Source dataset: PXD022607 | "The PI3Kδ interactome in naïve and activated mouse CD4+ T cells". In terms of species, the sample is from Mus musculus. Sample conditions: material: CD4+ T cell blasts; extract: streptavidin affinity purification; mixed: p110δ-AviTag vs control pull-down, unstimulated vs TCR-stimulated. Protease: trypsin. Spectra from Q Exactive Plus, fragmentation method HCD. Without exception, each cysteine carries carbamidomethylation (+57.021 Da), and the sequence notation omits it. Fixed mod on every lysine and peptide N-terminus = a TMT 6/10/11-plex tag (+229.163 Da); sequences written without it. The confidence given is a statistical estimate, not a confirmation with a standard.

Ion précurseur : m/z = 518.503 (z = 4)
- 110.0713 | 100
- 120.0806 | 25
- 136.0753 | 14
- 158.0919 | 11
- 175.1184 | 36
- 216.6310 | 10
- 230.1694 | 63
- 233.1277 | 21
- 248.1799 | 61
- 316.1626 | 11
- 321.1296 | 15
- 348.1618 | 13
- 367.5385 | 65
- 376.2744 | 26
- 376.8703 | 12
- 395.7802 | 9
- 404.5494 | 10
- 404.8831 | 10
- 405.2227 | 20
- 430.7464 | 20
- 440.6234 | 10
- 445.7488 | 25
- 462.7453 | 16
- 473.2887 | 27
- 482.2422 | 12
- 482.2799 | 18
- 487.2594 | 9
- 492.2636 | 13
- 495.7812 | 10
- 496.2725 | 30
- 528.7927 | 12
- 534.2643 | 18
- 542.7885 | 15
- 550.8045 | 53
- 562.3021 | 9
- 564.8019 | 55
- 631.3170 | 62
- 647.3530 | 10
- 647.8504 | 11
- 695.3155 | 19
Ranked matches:
- FDRLETHM[+15.9949]TPEM[+15.9949]FR (prob. 90%)
Mods: oxidation on M8 and oxidation on M12 | Elemental formula: C87[13C]4H140N23[15N]O27S2 | Matched intensity: 52% | Backbone bonds with an ion: 6 of 13 | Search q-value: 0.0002 | Protein: ATP-dependent RNA helicase A (Dhx9, O70133) | Location: 784-797 | Neutral mass: 2069.983 Da
What each peak is: Imm-H 110.0713 | Imm-F 120.0806 | y1-17 158.0919 | y1 175.1184 | intact tag 230.1694 | y5-64^2+ 316.1626 | y5^2+ 348.1618 | b7^3+ 376.8703 | y3-64 405.2227 | b5^2+ 445.7488 | b2 492.2636 | b6^2+ 496.2725 | y4-64 534.2643 | b7^2+ 564.8019 | y5-64 631.3170 | y5 695.3155